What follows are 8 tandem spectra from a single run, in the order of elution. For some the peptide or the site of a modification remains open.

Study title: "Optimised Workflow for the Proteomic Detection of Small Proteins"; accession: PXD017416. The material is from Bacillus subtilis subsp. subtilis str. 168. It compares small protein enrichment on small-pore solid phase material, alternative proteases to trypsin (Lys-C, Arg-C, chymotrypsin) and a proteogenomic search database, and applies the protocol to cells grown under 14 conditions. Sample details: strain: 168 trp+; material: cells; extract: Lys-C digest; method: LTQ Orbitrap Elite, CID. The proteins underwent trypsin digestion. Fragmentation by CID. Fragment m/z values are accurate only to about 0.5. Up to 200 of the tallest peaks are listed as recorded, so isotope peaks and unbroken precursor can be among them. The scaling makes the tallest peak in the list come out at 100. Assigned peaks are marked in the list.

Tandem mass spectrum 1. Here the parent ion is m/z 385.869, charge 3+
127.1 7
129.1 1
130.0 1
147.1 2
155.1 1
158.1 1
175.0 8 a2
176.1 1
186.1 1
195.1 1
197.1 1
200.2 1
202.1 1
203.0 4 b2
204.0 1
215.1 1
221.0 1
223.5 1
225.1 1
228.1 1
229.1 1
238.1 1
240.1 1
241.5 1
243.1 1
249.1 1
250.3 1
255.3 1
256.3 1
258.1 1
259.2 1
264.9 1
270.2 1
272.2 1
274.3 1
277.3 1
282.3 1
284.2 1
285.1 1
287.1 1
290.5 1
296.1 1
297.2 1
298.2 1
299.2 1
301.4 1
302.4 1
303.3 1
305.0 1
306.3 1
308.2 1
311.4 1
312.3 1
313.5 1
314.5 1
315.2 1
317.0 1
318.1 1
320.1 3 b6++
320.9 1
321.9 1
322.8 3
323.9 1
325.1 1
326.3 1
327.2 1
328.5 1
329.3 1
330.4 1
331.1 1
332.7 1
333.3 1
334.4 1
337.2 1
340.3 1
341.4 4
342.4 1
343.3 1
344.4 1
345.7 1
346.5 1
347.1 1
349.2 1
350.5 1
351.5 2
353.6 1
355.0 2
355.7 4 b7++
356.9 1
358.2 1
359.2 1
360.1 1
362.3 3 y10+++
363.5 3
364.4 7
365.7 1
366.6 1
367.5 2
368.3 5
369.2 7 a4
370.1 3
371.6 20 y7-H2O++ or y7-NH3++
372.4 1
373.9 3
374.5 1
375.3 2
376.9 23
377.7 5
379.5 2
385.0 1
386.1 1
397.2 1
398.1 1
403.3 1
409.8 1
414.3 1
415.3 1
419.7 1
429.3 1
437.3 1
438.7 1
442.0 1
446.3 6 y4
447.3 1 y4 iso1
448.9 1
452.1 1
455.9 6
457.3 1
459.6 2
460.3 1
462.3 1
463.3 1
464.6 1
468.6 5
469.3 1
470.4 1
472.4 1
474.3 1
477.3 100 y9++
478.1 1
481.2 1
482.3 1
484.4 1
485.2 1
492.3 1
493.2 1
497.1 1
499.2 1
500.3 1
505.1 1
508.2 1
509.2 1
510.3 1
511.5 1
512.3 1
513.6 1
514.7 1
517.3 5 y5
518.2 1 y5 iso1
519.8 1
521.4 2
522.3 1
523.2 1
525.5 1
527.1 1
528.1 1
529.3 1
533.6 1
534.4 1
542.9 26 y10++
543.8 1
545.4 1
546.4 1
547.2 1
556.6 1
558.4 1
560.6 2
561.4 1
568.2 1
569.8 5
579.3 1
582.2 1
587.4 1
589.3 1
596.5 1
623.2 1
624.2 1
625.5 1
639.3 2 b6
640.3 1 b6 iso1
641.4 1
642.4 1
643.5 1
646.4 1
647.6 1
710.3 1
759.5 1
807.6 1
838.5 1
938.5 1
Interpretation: AMGHIEAGAK[+43.0058]K (prob. 0.80)

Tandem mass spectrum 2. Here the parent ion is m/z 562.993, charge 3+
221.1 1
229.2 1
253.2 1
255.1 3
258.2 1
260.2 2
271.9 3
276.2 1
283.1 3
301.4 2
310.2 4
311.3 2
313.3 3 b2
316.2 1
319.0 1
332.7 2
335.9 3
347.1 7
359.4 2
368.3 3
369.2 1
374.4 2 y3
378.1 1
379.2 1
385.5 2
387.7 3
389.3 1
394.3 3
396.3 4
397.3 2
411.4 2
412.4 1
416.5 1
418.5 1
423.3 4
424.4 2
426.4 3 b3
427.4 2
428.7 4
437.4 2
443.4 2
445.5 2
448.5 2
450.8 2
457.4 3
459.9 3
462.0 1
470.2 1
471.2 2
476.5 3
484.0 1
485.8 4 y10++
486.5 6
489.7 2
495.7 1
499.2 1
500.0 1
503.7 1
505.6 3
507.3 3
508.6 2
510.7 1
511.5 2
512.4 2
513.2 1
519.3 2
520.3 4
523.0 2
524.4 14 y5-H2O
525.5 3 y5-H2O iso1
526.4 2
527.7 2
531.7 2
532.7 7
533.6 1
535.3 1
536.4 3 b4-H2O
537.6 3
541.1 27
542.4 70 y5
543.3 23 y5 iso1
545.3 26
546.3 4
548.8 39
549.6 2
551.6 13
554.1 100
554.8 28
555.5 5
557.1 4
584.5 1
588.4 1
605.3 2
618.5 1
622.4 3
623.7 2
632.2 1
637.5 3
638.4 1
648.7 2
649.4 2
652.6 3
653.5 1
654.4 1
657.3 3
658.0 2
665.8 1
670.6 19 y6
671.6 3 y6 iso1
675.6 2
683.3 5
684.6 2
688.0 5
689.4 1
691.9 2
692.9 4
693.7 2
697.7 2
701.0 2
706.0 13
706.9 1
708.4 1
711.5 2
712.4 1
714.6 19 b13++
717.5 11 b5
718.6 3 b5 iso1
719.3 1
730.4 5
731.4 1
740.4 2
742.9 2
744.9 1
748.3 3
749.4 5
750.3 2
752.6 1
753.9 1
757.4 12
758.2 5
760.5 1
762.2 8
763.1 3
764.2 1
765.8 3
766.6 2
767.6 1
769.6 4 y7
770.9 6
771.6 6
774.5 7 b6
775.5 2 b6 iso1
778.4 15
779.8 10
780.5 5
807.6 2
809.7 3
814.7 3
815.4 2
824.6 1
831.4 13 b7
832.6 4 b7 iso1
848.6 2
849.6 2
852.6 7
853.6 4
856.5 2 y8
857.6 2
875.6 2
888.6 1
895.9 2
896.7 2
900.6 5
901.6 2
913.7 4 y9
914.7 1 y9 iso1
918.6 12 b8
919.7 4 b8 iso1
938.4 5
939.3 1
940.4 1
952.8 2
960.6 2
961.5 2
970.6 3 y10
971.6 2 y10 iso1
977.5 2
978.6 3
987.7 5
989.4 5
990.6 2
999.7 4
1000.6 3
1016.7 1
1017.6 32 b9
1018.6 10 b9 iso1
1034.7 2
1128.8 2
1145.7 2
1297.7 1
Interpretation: [+43.0058]-LRIQYGGSVKPANIK (prob. 0.90)
Share of listed intensity explained: 29% | Order not shown by the fragments: L1-R2, Q4-Y5, P11-A12, I14-K15

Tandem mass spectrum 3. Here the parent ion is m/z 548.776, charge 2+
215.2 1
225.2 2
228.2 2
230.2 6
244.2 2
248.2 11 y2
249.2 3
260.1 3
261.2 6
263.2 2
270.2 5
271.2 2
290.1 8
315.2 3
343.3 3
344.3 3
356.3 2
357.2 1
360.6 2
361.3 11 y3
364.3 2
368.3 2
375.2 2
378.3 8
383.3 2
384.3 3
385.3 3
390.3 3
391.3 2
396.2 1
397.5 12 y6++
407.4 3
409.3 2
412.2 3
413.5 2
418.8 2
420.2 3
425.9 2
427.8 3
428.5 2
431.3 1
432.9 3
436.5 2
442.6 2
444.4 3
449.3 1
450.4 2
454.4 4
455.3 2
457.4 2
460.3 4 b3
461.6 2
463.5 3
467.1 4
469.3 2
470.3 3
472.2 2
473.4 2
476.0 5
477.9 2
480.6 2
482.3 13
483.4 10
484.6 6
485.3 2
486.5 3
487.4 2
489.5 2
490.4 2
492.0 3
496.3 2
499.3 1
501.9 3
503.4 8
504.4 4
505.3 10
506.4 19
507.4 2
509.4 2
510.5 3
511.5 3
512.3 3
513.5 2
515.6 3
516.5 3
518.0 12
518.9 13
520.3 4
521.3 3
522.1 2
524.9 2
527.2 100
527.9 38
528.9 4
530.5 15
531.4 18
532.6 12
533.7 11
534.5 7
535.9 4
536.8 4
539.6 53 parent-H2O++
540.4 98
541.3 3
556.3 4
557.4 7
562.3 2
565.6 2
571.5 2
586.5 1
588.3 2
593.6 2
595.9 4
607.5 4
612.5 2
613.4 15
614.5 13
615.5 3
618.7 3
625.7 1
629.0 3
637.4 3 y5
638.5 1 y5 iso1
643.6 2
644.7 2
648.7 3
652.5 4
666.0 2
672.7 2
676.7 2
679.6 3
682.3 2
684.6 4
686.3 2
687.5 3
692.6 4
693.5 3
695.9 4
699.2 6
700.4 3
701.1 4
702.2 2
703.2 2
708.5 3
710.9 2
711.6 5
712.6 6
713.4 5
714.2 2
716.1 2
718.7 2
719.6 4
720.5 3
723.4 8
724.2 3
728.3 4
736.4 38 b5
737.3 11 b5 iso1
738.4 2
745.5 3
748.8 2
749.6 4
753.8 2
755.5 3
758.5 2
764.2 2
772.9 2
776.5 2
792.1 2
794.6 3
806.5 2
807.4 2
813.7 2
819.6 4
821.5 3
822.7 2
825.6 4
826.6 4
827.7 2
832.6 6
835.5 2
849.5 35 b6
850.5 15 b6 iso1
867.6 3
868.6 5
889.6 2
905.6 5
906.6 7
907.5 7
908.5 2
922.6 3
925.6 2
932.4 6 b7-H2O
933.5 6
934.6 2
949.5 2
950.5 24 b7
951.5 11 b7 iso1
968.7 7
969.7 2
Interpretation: [+43.0058]-MERFEITK (prob. 0.70)

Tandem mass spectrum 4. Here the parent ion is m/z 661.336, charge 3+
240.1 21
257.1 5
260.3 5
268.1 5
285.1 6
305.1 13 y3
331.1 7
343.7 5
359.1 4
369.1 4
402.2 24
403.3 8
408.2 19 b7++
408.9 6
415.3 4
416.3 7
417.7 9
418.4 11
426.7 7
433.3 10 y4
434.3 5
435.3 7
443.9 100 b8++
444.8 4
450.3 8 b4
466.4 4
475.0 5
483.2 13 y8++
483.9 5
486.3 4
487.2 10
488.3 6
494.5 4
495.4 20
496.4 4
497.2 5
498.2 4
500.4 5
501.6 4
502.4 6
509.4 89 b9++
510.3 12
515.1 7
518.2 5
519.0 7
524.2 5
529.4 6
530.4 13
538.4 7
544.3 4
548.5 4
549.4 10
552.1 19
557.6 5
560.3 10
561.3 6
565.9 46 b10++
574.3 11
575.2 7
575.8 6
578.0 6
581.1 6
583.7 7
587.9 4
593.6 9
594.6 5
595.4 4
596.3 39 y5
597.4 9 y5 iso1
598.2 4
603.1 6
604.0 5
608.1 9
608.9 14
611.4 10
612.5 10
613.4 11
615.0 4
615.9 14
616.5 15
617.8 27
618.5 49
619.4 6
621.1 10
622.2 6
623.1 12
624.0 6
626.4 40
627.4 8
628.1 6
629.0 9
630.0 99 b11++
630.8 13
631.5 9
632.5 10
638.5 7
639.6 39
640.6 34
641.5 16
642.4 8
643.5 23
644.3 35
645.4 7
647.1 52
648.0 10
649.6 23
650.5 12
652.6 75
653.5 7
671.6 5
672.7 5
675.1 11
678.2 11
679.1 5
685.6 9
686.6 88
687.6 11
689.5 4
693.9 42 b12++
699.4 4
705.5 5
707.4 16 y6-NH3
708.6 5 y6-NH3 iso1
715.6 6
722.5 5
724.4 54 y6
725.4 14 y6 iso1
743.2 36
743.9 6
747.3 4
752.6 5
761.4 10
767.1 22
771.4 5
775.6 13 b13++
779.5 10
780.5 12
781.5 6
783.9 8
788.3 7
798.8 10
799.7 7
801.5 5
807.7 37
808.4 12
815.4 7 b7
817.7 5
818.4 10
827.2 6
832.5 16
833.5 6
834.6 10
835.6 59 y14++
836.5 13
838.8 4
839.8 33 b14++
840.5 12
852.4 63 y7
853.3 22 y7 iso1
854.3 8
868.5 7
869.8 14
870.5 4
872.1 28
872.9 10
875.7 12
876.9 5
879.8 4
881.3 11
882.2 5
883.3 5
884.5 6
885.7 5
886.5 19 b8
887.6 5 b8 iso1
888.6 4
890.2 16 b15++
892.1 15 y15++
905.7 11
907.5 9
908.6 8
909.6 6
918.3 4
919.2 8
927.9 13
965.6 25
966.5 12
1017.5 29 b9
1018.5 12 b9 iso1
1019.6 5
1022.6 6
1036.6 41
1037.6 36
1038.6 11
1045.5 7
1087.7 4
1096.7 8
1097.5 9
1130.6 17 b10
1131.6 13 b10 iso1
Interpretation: [+43.0058]-GVLHVHEAMIQQYQTGK (prob. 0.70)

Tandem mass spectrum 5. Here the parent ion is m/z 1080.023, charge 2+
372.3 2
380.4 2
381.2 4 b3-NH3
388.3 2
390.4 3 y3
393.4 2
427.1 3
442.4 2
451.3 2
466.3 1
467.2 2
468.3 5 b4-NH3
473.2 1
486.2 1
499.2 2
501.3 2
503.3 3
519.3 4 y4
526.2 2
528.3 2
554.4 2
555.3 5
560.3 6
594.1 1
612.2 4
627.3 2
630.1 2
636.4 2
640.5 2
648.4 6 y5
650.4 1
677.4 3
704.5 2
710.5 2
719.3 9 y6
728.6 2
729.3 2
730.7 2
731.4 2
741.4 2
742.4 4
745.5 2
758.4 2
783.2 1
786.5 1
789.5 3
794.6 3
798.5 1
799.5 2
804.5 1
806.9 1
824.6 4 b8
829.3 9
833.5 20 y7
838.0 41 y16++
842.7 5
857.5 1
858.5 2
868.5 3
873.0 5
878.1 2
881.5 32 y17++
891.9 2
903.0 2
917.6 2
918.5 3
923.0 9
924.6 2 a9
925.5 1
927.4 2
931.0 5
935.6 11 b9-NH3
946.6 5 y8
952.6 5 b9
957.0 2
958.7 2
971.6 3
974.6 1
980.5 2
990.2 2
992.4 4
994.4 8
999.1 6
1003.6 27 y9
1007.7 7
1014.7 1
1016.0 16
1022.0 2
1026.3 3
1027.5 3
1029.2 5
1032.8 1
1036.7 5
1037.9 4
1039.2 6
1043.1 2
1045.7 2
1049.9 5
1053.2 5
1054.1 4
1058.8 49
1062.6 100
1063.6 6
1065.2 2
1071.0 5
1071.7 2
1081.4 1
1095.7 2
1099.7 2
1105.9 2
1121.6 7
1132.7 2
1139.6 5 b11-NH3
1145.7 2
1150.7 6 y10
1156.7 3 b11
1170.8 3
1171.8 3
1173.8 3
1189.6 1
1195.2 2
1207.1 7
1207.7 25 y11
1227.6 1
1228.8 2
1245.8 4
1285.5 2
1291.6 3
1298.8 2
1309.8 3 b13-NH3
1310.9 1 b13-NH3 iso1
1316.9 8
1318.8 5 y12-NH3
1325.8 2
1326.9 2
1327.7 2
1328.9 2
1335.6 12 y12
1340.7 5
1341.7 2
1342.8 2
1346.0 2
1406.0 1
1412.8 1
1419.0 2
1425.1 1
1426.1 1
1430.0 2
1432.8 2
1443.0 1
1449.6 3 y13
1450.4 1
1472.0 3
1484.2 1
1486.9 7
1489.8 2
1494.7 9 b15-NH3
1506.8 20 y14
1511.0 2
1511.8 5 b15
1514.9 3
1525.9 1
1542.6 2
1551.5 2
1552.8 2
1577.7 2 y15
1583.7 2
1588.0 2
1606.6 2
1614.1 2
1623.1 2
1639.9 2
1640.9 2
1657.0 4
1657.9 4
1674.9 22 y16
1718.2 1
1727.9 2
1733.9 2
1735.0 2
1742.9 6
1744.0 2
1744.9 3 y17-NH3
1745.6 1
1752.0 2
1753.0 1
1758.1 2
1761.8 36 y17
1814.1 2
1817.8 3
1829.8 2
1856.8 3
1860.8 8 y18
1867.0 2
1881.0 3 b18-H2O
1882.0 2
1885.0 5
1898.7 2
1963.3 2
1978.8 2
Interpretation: [+57.0215]-QLVSPAGNQGFGLNAEEENK (prob. 0.30)

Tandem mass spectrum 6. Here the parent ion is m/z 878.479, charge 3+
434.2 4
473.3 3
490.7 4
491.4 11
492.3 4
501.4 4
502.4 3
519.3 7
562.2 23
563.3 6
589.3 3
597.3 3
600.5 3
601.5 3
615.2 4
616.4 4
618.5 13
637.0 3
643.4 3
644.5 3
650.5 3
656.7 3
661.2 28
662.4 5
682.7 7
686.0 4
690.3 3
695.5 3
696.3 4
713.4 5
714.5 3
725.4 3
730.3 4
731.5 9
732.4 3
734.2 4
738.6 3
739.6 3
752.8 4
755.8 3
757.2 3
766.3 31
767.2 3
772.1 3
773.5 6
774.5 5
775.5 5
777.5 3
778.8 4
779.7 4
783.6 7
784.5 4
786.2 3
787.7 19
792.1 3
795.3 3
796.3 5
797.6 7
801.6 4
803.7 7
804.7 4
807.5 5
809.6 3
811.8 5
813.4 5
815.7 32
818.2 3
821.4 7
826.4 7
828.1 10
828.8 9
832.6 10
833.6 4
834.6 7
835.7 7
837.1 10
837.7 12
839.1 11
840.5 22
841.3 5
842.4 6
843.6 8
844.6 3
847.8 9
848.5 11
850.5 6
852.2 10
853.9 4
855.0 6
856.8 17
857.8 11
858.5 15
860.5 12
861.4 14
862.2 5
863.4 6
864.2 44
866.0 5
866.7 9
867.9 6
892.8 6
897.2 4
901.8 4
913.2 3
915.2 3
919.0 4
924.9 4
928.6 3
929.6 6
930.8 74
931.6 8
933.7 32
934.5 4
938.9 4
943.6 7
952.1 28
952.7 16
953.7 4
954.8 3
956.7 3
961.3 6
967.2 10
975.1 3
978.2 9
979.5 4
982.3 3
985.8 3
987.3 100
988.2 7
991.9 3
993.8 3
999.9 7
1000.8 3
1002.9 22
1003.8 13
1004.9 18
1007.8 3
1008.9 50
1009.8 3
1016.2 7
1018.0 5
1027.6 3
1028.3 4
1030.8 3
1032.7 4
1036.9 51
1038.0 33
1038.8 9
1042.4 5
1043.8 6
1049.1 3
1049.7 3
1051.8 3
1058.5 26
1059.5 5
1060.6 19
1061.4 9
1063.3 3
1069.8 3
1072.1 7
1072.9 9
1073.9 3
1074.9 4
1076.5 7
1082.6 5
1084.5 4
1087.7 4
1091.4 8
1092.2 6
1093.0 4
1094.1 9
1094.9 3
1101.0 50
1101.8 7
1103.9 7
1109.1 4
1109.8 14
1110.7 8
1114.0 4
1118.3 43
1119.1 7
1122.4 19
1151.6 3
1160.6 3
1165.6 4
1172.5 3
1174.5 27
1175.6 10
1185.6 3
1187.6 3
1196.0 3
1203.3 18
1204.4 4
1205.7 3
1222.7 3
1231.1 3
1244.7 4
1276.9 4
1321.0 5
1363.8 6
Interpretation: no reliable match

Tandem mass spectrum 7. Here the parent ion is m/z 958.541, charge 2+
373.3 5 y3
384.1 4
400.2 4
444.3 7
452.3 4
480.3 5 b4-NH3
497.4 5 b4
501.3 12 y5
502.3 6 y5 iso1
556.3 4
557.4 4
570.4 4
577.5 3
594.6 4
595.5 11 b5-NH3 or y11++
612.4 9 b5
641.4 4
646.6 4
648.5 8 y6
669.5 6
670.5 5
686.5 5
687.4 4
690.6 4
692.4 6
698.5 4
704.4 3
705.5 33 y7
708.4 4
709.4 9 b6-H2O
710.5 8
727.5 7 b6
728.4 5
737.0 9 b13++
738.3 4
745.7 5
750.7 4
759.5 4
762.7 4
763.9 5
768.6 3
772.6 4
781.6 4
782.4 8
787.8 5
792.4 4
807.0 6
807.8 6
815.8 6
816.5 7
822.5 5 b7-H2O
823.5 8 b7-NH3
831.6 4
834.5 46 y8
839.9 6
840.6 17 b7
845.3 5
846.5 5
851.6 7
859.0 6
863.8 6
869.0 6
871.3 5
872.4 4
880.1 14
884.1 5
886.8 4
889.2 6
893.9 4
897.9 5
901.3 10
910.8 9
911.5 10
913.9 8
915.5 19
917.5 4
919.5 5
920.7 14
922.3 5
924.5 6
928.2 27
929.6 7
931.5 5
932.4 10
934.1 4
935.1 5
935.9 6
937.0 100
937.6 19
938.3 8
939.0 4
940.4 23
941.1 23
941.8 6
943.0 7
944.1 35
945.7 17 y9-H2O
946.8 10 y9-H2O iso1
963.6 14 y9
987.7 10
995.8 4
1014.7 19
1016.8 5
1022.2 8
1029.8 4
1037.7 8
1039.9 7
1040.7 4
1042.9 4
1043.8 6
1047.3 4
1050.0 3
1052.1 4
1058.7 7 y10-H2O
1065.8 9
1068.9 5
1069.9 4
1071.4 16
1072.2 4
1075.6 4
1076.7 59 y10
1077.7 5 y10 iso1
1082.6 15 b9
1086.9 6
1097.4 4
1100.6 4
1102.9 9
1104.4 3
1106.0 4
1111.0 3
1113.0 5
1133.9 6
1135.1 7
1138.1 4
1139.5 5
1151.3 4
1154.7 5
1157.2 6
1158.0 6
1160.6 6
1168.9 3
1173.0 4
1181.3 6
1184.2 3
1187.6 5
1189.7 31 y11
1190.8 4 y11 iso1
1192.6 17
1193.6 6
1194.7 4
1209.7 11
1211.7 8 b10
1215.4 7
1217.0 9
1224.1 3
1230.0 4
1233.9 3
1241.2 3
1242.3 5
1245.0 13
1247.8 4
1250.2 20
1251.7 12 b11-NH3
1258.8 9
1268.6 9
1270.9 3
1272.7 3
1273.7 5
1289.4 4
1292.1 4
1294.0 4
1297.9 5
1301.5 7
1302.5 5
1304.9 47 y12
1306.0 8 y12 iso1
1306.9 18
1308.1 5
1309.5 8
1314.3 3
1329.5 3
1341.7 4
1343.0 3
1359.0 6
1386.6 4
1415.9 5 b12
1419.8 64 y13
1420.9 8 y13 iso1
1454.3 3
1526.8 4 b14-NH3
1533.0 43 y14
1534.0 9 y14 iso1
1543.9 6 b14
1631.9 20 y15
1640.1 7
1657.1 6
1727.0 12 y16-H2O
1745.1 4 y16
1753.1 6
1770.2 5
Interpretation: [+43.0058]-KIVLDDLIEEGFGALIK (prob. 0.80) / K[+43.0058]IVLDDLIEEGFGALIK (prob. 0.05)
The doubt is over which residue is modified.

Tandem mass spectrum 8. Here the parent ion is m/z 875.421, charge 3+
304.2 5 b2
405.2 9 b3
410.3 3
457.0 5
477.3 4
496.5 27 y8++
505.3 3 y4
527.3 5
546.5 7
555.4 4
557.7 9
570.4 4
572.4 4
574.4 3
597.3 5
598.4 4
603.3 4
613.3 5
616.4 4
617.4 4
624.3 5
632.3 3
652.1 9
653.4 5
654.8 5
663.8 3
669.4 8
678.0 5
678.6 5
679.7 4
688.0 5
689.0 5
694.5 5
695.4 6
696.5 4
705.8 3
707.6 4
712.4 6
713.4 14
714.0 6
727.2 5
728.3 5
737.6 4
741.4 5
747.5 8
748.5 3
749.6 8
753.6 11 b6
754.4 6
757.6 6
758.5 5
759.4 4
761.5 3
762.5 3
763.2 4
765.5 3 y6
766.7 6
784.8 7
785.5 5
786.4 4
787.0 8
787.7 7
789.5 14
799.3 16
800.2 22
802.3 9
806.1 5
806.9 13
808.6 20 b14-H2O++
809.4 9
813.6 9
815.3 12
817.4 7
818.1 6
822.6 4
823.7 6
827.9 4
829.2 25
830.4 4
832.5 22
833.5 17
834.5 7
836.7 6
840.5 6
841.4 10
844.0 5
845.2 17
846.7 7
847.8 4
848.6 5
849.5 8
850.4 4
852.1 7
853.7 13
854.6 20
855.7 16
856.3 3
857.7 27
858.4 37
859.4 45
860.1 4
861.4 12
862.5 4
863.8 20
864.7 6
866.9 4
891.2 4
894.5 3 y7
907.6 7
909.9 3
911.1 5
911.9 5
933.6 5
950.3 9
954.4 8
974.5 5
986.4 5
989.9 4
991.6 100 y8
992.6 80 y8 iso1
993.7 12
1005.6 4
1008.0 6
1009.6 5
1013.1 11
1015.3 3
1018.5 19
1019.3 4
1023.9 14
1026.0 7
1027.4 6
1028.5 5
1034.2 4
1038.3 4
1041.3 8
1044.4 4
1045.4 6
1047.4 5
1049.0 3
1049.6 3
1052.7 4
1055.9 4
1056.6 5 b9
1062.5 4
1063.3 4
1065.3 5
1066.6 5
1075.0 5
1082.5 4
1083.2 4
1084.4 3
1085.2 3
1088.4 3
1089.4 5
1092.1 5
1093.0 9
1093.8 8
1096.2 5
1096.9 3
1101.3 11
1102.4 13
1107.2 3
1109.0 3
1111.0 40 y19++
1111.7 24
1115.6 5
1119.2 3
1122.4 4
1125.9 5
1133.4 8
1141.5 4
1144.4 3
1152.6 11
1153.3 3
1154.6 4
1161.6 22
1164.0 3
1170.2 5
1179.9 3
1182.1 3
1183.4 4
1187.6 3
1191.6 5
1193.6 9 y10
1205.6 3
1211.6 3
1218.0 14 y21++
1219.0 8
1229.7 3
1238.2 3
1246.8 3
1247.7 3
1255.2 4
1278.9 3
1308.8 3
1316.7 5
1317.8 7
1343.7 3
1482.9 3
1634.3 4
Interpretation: [+43.0058]-FLTGQYDTSFIDTTPELFNFPK (prob. 0.35)